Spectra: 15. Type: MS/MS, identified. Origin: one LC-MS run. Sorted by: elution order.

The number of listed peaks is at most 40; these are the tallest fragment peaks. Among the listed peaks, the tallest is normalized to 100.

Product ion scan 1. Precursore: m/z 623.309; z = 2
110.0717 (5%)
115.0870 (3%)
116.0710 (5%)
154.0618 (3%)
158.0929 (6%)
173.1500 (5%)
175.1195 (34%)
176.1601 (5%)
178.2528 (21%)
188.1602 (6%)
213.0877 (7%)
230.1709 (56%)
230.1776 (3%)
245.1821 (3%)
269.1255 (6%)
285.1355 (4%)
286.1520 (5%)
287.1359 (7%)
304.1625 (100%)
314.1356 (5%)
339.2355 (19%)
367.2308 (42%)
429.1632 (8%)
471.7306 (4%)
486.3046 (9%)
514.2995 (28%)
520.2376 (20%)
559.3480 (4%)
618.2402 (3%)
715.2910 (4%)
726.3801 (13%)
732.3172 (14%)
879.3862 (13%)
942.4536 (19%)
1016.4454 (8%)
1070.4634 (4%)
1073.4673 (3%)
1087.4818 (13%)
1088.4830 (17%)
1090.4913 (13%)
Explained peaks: 110.0717 = immonium H, 158.0929 = y1-NH3, 175.1195 = y1, 213.0877 = int. PD, 230.1709 = cleaved tag, 286.1520 = y2-H2O, 287.1359 = y2-NH3, 304.1625 = y2, 314.1356 = int. PDT, 339.2355 = a1, 367.2308 = b1, 429.1632 = int. PDTD, 471.7306 = b6^2+, 486.3046 = a2, 514.2995 = b2, 520.2376 = y4, 618.2402 = y5-NH3, 715.2910 = y6-NH3, 726.3801 = b4, 732.3172 = y6, 879.3862 = y7, 942.4536 = b6
Possible peptides:
1) (+229.16)-HFPDTDER - 99%
PTMs: a TMT 6/10/11-plex tag on the N-terminus; Theoretical neutral mass: 1244.5989 Da; Source protein: 2-C-methyl-D-erythritol 2,4-cyclodiphosphate synthase (ispF, B8G1T9); Position in protein: 61-68; Taxon: Desulfitobacterium hafniense; Order not fixed by the main ion series: P3-D4, T5-D6

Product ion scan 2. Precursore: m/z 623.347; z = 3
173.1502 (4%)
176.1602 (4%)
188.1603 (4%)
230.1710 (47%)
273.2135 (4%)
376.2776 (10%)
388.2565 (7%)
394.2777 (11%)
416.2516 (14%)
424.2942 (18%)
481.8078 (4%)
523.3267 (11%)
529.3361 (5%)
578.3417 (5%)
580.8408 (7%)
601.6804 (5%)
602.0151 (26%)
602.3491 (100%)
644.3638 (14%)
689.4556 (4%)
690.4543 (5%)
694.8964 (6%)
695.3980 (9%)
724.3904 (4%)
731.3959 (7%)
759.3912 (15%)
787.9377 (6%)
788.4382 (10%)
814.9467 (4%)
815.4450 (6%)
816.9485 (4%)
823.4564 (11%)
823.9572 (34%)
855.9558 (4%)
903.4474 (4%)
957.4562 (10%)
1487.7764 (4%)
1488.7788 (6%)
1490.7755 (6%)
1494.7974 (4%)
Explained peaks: 230.1710 = cleaved tag, 376.2776 = y1, 388.2565 = a1, 416.2516 = b1, 424.2942 = y3^2+, 481.8078 = y4^2+, 529.3361 = b2, 602.0151 = parent-CH4SO^3+, 644.3638 = b3, 731.3959 = a4, 759.3912 = b4, 957.4562 = b6-CH4SO
Possible peptides:
1) (+229.16)-WLDDM(+15.99)DNK(+229.16)K(+229.16) - 99%
PTMs: a TMT 6/10/11-plex tag on the N-terminus, oxidation on M5, a TMT 6/10/11-plex tag on K8 and a TMT 6/10/11-plex tag on K9; Theoretical neutral mass: 1867.0118 Da; Source protein: Beta-lactamase domain protein (Dhaf_2788, B8FX93); Position in protein: 560-568; Taxon: Desulfitobacterium hafniense; Order not fixed by the main ion series: N7-K8

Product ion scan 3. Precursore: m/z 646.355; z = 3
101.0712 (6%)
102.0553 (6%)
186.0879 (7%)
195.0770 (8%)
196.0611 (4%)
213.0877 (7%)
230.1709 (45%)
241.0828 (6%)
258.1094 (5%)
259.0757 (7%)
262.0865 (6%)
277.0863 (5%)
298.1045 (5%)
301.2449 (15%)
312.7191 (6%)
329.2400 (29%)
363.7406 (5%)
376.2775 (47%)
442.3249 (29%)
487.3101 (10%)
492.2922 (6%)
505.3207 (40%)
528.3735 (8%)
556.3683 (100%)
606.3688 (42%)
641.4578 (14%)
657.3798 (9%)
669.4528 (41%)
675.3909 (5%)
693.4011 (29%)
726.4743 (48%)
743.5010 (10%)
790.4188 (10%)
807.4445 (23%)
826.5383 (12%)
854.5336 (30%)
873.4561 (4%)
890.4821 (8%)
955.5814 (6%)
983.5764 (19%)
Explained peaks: 101.0712 = immonium Q, 102.0553 = immonium E, 186.0879 = int. GQ, 230.1709 = cleaved tag, 258.1094 = int. QE, 259.0757 = int. EM(+15.99)-H2O, 262.0865 = int. M(+15.99)N, 277.0863 = int. EM(+15.99), 301.2449 = a1, 329.2400 = b1, 376.2775 = y1, 442.3249 = b2, 487.3101 = y2-H2O, 505.3207 = y2, 528.3735 = a3, 556.3683 = b3, 606.3688 = y3, 641.4578 = a4, 669.4528 = b4, 675.3909 = y4-H2O, 693.4011 = y4, 726.4743 = b5, 790.4188 = y5-NH3, 807.4445 = y5, 826.5383 = a6, 854.5336 = b6, 890.4821 = y6-CH4SO, 955.5814 = a7, 983.5764 = b7
Possible peptides:
1) (+229.16)-VLNLGQEM(+15.99)NSTEK(+229.16) - 99%
PTMs: a TMT 6/10/11-plex tag on the N-terminus, oxidation on M8 and a TMT 6/10/11-plex tag on K13; Theoretical neutral mass: 1936.0341 Da; Source protein: Beta-lactamase domain protein (Dhaf_1013, B8FYI6); Position in protein: 117-129; Taxon: Desulfitobacterium hafniense; Order not fixed by the main ion series: none

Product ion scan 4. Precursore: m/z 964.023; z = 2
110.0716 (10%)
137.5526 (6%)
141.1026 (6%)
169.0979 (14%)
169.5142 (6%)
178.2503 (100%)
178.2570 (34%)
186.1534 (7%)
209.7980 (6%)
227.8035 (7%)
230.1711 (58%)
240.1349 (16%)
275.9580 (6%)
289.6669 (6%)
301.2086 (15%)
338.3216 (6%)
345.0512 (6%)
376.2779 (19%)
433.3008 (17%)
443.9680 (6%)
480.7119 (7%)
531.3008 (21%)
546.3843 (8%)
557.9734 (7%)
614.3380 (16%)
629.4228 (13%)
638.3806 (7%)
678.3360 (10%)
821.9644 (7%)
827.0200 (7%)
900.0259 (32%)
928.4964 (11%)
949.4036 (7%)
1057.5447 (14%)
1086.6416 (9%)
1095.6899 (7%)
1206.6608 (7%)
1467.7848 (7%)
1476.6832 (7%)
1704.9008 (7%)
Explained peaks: 230.1711 = cleaved tag, 301.2086 = b1, 376.2779 = y1, 433.3008 = y2, 531.3008 = b3, 546.3843 = y3, 614.3380 = b4-CH4SO, 629.4228 = y4-CH4SO, 678.3360 = b4, 928.4964 = b7-CH4SO, 1057.5447 = b8-CH4SO, 1086.6416 = y8-CH4SO
Possible peptides:
1) (+229.16)-ATEM(+15.99)VSQEIM(+15.99)LGK(+229.16) - 99%
PTMs: a TMT 6/10/11-plex tag on the N-terminus, oxidation on M4, oxidation on M10 and a TMT 6/10/11-plex tag on K13; Theoretical neutral mass: 1926.0208 Da; Source protein: Acetyl-CoA acetyltransferase (Dhaf_3545, B8FQA2); Position in protein: 94-106; Taxon: Desulfitobacterium hafniense; Order not fixed by the main ion series: T2-E3, V5-M10

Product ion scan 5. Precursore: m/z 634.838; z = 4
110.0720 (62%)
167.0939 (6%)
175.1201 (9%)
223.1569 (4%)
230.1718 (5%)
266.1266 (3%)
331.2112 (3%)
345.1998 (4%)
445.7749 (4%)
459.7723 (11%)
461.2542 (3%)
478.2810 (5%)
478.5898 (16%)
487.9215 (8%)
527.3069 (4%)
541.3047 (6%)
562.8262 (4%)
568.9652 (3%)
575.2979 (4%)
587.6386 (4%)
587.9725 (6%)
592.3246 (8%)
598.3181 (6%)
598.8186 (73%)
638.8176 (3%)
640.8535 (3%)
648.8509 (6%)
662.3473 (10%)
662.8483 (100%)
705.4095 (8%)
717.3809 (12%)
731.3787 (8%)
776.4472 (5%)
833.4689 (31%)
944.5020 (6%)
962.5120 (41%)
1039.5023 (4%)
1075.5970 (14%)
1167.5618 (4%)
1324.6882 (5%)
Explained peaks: 110.0720 = immonium H, 175.1201 = y1, 230.1718 = cleaved tag, 266.1266 = int. AGH, 331.2112 = y3, 345.1998 = b1, 459.7723 = b4^2+, 461.2542 = y4-NH3, 478.2810 = y4, 487.9215 = b9^3+, 541.3047 = b5^2+, 575.2979 = y5-NH3, 587.6386 = b12^3+, 587.9725 = b12^3+ isotope, 592.3246 = y5, 598.3181 = y11-NH3^2+, 598.8186 = b6^2+, 662.3473 = y13-NH3^2+, 662.8483 = b8^2+, 705.4095 = y6, 731.3787 = b9^2+, 776.4472 = y7, 833.4689 = y8, 944.5020 = y9-H2O, 962.5120 = y9, 1075.5970 = y10, 1324.6882 = b8
Possible peptides:
1) (+229.16)-DK(+229.16)SEYDAGHIEGALNFGVR - 99%
PTMs: a TMT 6/10/11-plex tag on the N-terminus and a TMT 6/10/11-plex tag on K2; Theoretical neutral mass: 2535.3123 Da; Source protein: Rhodanese domain protein (Dhaf_1513, B8FP40); Position in protein: 212-230; Taxon: Desulfitobacterium hafniense; Order not fixed by the main ion series: K2-E4, A7-G8, G17-V18

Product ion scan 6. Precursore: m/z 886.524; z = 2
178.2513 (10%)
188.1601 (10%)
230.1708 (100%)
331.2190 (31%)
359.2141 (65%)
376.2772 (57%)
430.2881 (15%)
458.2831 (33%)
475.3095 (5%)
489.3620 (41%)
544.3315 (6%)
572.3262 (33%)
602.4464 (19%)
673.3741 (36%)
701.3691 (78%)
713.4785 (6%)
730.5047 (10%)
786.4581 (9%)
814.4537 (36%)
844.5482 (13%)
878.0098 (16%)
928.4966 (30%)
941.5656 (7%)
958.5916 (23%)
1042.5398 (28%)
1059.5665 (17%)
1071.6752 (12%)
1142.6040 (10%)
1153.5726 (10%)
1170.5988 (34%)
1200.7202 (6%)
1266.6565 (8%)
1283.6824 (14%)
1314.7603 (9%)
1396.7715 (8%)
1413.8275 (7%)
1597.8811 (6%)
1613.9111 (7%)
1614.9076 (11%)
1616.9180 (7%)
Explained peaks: 230.1708 = cleaved tag, 331.2190 = a1, 359.2141 = b1, 376.2772 = y1, 430.2881 = a2, 458.2831 = b2, 489.3620 = y2, 544.3315 = a3, 572.3262 = b3, 602.4464 = y3, 673.3741 = a4, 701.3691 = b4, 713.4785 = y4-NH3, 730.5047 = y4, 786.4581 = a5, 814.4537 = b5, 844.5482 = y5, 878.0098 = parent-NH3^2+, 928.4966 = b6, 941.5656 = y6-NH3, 958.5916 = y6, 1042.5398 = b7, 1071.6752 = y7, 1142.6040 = a8, 1153.5726 = b8-NH3, 1170.5988 = b8, 1200.7202 = y8, 1266.6565 = b9-NH3, 1283.6824 = b9, 1314.7603 = y9, 1396.7715 = b10, 1413.8275 = y10
Possible peptides:
1) (+229.16)-EVNELNNQLLK(+229.16) - 99%
PTMs: a TMT 6/10/11-plex tag on the N-terminus and a TMT 6/10/11-plex tag on K11; Theoretical neutral mass: 1771.0245 Da; Source protein: FlgN family protein (Dhaf_4196, B8FTW1); Position in protein: 107-117; Taxon: Desulfitobacterium hafniense; Order not fixed by the main ion series: none

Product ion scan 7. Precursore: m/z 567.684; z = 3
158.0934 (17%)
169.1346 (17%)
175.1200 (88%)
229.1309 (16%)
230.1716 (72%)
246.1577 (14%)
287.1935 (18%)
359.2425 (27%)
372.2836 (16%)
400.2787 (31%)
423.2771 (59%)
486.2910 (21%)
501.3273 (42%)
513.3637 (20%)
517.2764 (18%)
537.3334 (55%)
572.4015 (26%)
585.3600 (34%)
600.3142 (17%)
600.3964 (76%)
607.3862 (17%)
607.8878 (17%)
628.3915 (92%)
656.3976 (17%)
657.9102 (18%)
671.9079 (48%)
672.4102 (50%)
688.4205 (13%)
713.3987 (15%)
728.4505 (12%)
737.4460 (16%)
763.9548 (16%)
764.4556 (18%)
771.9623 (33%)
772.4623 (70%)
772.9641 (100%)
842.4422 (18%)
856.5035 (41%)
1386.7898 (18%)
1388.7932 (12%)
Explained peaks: 158.0934 = y1-NH3, 175.1200 = y1, 229.1309 = y2-NH3, 230.1716 = cleaved tag, 246.1577 = y2, 287.1935 = b1, 359.2425 = y3, 372.2836 = a2, 400.2787 = b2, 423.2771 = y5^2+, 513.3637 = b3, 537.3334 = y7^2+, 600.3964 = a4, 607.3862 = b7^2+, 607.8878 = b7^2+ isotope, 628.3915 = b4, 671.9079 = b8^2+, 672.4102 = b8^2+ isotope, 728.4505 = b9^2+, 856.5035 = b6
Possible peptides:
1) (+229.16)-GLLDLDK(+229.16)EIAR - 99%
PTMs: a TMT 6/10/11-plex tag on the N-terminus and a TMT 6/10/11-plex tag on K7; Theoretical neutral mass: 1700.0238 Da; Source protein: Valine--tRNA ligase (valS, B8FVG4); Position in protein: 811-821; Taxon: Desulfitobacterium hafniense; Order not fixed by the main ion series: L5-D6

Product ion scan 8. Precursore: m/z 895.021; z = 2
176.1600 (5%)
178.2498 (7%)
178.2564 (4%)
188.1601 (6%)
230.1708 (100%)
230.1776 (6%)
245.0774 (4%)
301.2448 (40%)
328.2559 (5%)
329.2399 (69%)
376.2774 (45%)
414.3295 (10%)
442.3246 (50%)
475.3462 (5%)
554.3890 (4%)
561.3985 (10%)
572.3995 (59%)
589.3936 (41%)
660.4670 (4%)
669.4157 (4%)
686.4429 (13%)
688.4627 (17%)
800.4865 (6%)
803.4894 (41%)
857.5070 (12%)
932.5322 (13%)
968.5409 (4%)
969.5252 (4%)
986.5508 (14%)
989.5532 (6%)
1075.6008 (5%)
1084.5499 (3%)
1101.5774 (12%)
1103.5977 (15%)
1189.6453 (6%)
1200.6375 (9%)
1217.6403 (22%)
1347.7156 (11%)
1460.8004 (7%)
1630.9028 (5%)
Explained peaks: 230.1708 = cleaved tag, 245.0774 = int. DE, 301.2448 = a1, 329.2399 = b1, 376.2774 = y1, 414.3295 = a2, 442.3246 = b2, 475.3462 = y2, 554.3890 = y3-H2O, 561.3985 = a3, 572.3995 = y3, 589.3936 = b3, 660.4670 = a4, 669.4157 = y4-NH3, 686.4429 = y4, 688.4627 = b4, 800.4865 = y5, 803.4894 = b5, 857.5070 = y6, 932.5322 = b6, 968.5409 = y7-H2O, 969.5252 = y7-NH3, 986.5508 = y7, 989.5532 = b7, 1075.6008 = a8, 1084.5499 = y8-NH3, 1101.5774 = y8, 1103.5977 = b8, 1189.6453 = a9, 1200.6375 = y9, 1217.6403 = b9, 1347.7156 = y10, 1460.8004 = y11
Possible peptides:
1) (+229.16)-VIFVDEGNNPVK(+229.16) - 99%
PTMs: a TMT 6/10/11-plex tag on the N-terminus and a TMT 6/10/11-plex tag on K12; Theoretical neutral mass: 1788.0187 Da; Source protein: Aspartate 1-decarboxylase (panD, B8FZE1); Position in protein: 105-116; Taxon: Desulfitobacterium hafniense; Order not fixed by the main ion series: none

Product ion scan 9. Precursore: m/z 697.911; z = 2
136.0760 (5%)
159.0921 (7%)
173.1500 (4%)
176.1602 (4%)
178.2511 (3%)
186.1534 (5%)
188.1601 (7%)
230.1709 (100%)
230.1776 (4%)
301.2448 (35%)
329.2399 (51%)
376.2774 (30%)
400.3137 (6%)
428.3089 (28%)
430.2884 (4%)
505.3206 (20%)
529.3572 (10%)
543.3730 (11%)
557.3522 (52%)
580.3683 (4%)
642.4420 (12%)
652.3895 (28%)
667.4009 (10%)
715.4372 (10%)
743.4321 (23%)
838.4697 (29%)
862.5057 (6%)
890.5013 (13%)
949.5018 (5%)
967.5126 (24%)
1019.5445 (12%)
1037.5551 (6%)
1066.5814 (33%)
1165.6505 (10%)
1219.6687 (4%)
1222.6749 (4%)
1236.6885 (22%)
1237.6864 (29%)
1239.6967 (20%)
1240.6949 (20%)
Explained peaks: 159.0921 = immonium W, 230.1709 = cleaved tag, 301.2448 = a1, 329.2399 = b1, 376.2774 = y1, 400.3137 = a2, 428.3089 = b2, 505.3206 = y2, 529.3572 = a3, 557.3522 = b3, 652.3895 = y3, 715.4372 = a4, 743.4321 = b4, 838.4697 = y4, 862.5057 = a5, 890.5013 = b5, 949.5018 = y5-H2O, 967.5126 = y5, 1019.5445 = b6, 1066.5814 = y6
Possible peptides:
1) (+229.16)-VVEWFEK(+229.16) - 99%
PTMs: a TMT 6/10/11-plex tag on the N-terminus and a TMT 6/10/11-plex tag on K7; Theoretical neutral mass: 1393.8011 Da; Source protein: HAD superfamily (Subfamily IIIA) phosphatase, TIGR01668 (Dhaf_3538, B8FQ95); Position in protein: 50-56; Taxon: Desulfitobacterium hafniense; Order not fixed by the main ion series: none

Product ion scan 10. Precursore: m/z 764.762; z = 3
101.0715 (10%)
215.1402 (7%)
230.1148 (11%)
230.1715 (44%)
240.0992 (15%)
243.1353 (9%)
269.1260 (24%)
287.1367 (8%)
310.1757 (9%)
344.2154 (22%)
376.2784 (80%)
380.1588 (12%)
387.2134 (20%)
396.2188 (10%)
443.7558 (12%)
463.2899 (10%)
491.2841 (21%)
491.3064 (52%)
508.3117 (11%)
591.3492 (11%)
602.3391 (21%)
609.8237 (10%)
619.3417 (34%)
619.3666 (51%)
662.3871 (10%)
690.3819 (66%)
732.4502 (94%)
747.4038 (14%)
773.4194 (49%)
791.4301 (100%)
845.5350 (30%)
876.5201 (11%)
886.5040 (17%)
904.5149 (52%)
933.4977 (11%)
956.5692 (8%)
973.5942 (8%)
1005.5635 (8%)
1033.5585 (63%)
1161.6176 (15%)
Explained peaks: 101.0715 = immonium Q, 215.1402 = int. TL, 230.1148 = int. TQ, 230.1715 = cleaved tag, 243.1353 = int. LE, 269.1260 = int. QGT-H2O, 287.1367 = int. QGT, 344.2154 = b1, 376.2784 = y1, 463.2899 = a2, 491.2841 = b2, 491.3064 = y2, 591.3492 = a3, 602.3391 = y3-NH3, 619.3417 = b3, 619.3666 = y3, 662.3871 = a4, 690.3819 = b4, 732.4502 = y4, 773.4194 = b5-H2O, 791.4301 = b5, 845.5350 = y5, 876.5201 = a6, 886.5040 = b6-H2O, 904.5149 = b6, 956.5692 = y6-NH3, 973.5942 = y6, 1005.5635 = a7, 1033.5585 = b7, 1161.6176 = b8
Possible peptides:
1) (+229.16)-NFQATLEQGTQILQDK(+229.16) - 99%
PTMs: a TMT 6/10/11-plex tag on the N-terminus and a TMT 6/10/11-plex tag on K16; Theoretical neutral mass: 2291.2527 Da; Source protein: Alanine--tRNA ligase (alaS, Q24UT2); Position in protein: 355-370; Taxon: Desulfitobacterium hafniense; Order not fixed by the main ion series: G9-T10

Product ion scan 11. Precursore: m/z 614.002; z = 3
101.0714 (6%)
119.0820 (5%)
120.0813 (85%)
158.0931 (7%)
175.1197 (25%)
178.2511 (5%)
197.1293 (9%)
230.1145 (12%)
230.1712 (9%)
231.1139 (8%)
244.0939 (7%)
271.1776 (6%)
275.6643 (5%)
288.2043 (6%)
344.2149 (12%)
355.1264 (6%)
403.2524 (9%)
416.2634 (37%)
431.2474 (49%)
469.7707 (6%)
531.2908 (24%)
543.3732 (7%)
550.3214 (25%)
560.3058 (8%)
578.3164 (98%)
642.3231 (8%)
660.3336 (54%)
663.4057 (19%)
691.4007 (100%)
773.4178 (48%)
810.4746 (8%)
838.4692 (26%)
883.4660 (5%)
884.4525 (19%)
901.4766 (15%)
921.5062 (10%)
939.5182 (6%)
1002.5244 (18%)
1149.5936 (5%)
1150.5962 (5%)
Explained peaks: 101.0714 = immonium Q, 120.0813 = immonium F, 158.0931 = y1-NH3, 175.1197 = y1, 230.1145 = int. TQ, 230.1712 = cleaved tag, 244.0939 = int. DQ, 271.1776 = y2-NH3, 288.2043 = y2, 344.2149 = b1, 403.2524 = a2, 416.2634 = y3, 431.2474 = b2, 531.2908 = y4, 550.3214 = a3, 560.3058 = b3-H2O, 578.3164 = b3, 642.3231 = y5-H2O, 660.3336 = y5, 663.4057 = a4, 691.4007 = b4, 773.4178 = y6, 810.4746 = a5, 838.4692 = b5, 883.4660 = y7-H2O, 884.4525 = y7-NH3, 901.4766 = y7, 921.5062 = b6-H2O, 939.5182 = b6, 1002.5244 = y8, 1149.5936 = y9, 1150.5962 = y9 isotope
Possible peptides:
1) (+229.16)-NSFLFTQIEDQLR - 99%
PTMs: a TMT 6/10/11-plex tag on the N-terminus; Theoretical neutral mass: 1838.9730 Da; Source protein: ParB-like partition protein (Dhaf_4953, B8G0K9); Position in protein: 231-243; Taxon: Desulfitobacterium hafniense; Order not fixed by the main ion series: none

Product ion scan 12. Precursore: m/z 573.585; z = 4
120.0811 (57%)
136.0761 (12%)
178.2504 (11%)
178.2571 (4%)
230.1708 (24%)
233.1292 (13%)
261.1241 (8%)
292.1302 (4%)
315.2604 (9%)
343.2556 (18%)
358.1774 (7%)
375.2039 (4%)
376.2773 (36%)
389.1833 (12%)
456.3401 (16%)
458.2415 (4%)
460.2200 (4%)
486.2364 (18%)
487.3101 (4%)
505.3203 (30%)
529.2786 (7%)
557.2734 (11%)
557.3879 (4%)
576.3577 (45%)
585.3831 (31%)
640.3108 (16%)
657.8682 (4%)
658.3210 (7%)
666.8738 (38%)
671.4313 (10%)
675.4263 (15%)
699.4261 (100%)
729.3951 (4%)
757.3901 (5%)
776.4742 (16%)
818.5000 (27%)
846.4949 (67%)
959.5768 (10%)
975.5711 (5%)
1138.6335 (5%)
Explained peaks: 120.0811 = immonium F, 136.0761 = immonium Y, 230.1708 = cleaved tag, 233.1292 = int. PY-CO, 261.1241 = int. PY, 292.1302 = int. YQ, 315.2604 = a1, 343.2556 = b1, 358.1774 = int. PPY, 375.2039 = int. NFI, 376.2773 = y1, 389.1833 = int. PYQ, 456.3401 = b2, 460.2200 = int. PYQA, 486.2364 = int. PPYQ, 487.3101 = y2-H2O, 505.3203 = y2, 557.2734 = int. PPYQA, 557.3879 = a3, 576.3577 = y3, 585.3831 = b3, 657.8682 = y10-H2O^2+, 658.3210 = int. PPYQAT, 666.8738 = y10^2+, 671.4313 = a4, 675.4263 = y4, 699.4261 = b4, 776.4742 = y5, 818.5000 = a5, 846.4949 = b5, 959.5768 = b6, 975.5711 = y7, 1138.6335 = y8
Possible peptides:
1) (+229.16)-ILENFIPPYQATVAEK(+229.16) - 99%
PTMs: a TMT 6/10/11-plex tag on the N-terminus and a TMT 6/10/11-plex tag on K16; Theoretical neutral mass: 2290.2979 Da; Source protein: Glutamyl-tRNA(Gln) amidotransferase subunit A (gatA, B8FP46); Position in protein: 95-110; Taxon: Desulfitobacterium hafniense; Order not fixed by the main ion series: Q10-A11

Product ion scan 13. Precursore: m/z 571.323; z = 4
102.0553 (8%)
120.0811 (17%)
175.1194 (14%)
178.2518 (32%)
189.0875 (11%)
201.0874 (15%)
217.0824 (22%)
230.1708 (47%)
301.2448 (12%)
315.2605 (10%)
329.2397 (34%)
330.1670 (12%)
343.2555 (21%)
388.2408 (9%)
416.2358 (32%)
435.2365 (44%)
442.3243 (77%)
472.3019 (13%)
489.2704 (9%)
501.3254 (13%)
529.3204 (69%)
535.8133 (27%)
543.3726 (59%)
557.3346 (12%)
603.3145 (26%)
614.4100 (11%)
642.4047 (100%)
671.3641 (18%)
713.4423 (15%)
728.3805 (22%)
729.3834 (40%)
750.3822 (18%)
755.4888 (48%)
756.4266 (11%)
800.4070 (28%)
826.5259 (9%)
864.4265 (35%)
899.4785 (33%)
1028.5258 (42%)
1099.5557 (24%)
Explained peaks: 102.0553 = immonium E, 175.1194 = y1, 189.0875 = int. SE-CO, 201.0874 = int. AE, 217.0824 = int. SE, 230.1708 = cleaved tag, 330.1670 = int. SEL, 388.2408 = a2, 416.2358 = b2, 435.2365 = y3, 501.3254 = a3, 529.3204 = b3, 614.4100 = a4, 642.4047 = b4, 671.3641 = y5, 755.4888 = b5, 800.4070 = y6, 899.4785 = y7, 1028.5258 = y8, 1099.5557 = y9
Possible peptides:
1) (+229.16)-GEILLVSELAEVEVHPYR - 99%
PTMs: a TMT 6/10/11-plex tag on the N-terminus; Theoretical neutral mass: 2281.2521 Da; Source protein: Chemotaxis protein CheA (Dhaf_4155, B8FTS1); Position in protein: 247-264; Taxon: Desulfitobacterium hafniense; Order not fixed by the main ion series: G1-E2, V6-L9, V14-H15, P16-Y17

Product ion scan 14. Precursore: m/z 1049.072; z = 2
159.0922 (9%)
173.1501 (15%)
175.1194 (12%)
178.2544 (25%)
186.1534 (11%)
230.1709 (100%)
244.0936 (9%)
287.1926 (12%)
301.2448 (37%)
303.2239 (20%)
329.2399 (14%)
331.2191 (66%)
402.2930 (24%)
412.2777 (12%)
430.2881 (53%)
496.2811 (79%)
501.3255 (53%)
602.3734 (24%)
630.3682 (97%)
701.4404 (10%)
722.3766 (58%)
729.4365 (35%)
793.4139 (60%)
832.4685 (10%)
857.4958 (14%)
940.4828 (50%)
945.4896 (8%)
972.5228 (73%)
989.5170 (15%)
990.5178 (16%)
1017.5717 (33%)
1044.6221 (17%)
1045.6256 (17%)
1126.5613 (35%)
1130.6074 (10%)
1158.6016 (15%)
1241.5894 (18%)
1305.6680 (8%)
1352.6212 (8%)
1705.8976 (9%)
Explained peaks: 175.1194 = y1, 230.1709 = cleaved tag, 301.2448 = a1, 329.2399 = b1, 412.2777 = b2-CH4SO, 832.4685 = y7, 989.5170 = b7-CH4SO, 990.5178 = b7-CH4SO isotope, 1044.6221 = y9, 1045.6256 = y9 isotope, 1305.6680 = y11-NH3
Possible peptides:
1) (+229.16)-VM(+15.99)GLEYDVLPVANYLR - 90%
PTMs: a TMT 6/10/11-plex tag on the N-terminus and oxidation on M2; Theoretical neutral mass: 2096.1179 Da; Source protein: Peptidase M24 (Dhaf_2855, B8FXF9); Position in protein: 96-111; Taxon: Desulfitobacterium hafniense; Order not fixed by the main ion series: M2-D7, V8-L9, P10-L15

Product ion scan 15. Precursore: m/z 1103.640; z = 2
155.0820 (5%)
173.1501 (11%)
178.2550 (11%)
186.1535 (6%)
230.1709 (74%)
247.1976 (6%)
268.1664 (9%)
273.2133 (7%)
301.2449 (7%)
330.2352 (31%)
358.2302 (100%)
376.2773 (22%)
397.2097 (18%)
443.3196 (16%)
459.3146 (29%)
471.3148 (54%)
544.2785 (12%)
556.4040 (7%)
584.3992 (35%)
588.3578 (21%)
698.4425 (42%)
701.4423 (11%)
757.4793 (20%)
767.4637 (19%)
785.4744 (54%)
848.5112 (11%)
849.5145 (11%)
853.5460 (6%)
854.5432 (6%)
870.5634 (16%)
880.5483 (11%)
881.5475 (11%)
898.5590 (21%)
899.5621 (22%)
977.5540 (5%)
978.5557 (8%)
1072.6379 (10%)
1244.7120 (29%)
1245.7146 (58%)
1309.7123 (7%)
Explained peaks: 155.0820 = int. PG, 230.1709 = cleaved tag, 268.1664 = int. IPG, 330.2352 = a1, 358.2302 = b1, 376.2773 = y1, 397.2097 = int. PGLE, 443.3196 = a2, 459.3146 = y2-CH4SO, 471.3148 = b2, 544.2785 = int. PGLEF, 556.4040 = a3, 584.3992 = b3, 588.3578 = y3-CH4SO, 698.4425 = b4, 701.4423 = y4-CH4SO, 757.4793 = a5, 767.4637 = b5-H2O, 785.4744 = b5, 848.5112 = y5-CH4SO, 849.5145 = y5-CH4SO isotope, 870.5634 = a6, 880.5483 = b6-H2O, 881.5475 = b6-H2O isotope, 898.5590 = b6, 899.5621 = b6 isotope, 977.5540 = y6-CH4SO, 1244.7120 = y9-CH4SO
Possible peptides:
1) (+229.16)-QILNSIPGLEFIEM(+15.99)K(+229.16) - 99%
PTMs: a TMT 6/10/11-plex tag on the N-terminus, oxidation on M14 and a TMT 6/10/11-plex tag on K15; Theoretical neutral mass: 2205.2485 Da; Source protein: Glycolate oxidase iron-sulfur subunit (Dhaf_4517, B8FWM0); Position in protein: 334-348; Taxon: Desulfitobacterium hafniense; Order not fixed by the main ion series: P7-M14

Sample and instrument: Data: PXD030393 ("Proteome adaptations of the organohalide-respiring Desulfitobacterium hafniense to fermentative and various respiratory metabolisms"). The sample was prepared from Desulfitobacterium hafniense DCB-2. Recorded for this sample: strain: DCB-2; material: cells; extract: OFF-Gel peptide fraction; fraction: 02. The digesting enzyme was trypsin. Spectra were recorded on Orbitrap Fusion Lumos using HCD fragmentation.